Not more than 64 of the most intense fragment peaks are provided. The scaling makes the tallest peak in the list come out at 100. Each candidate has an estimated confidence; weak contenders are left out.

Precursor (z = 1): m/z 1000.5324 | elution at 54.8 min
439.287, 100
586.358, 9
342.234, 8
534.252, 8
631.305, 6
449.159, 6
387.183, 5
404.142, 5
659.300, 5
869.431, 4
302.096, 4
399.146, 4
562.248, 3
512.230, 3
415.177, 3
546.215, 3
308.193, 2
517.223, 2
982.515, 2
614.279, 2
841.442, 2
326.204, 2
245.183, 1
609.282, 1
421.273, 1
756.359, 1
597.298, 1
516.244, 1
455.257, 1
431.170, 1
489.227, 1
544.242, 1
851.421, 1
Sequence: GEDIFPPLL
Estimated confidence: 0.95
Mods: none
Molecular formula: C48H73N9O14
Theoretical neutral mass: 999.5277 Da
Error: -2.6 ppm
Explained intensity: 84%
Bonds covered: 6 of 8
Source protein: Signal transducer and activator of transcription 6 (STAT6, P42226)
Residues the ladder does not order: G1-D3
Fragment assignments:
245.183 → y2
342.234 → y3
439.287 → y4
586.358 → y5
302.096 → b3
415.177 → b4
562.248 → b5
659.300 → b6
756.359 → b7
869.431 → b8
421.273 → y4-H2O
544.242 → b5-H2O
851.421 → b8-H2O
387.183 → a4
534.252 → a5
631.305 → a6
841.442 → a8
982.515 → prec-H2O
308.193 → int(PPL)
455.257 → int(IFPP)

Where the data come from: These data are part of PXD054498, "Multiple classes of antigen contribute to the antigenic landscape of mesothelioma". Species of origin: Homo sapiens. Conditions of this sample: material: pleural effusion cells; clinical group: epithelioid malignant pleural mesothelioma; extract: HLA class I peptides (W6/32 immunoprecipitation). Digestion protocol: none (no protease). The spectra were recorded on Bruker Daltonics timsTOF series.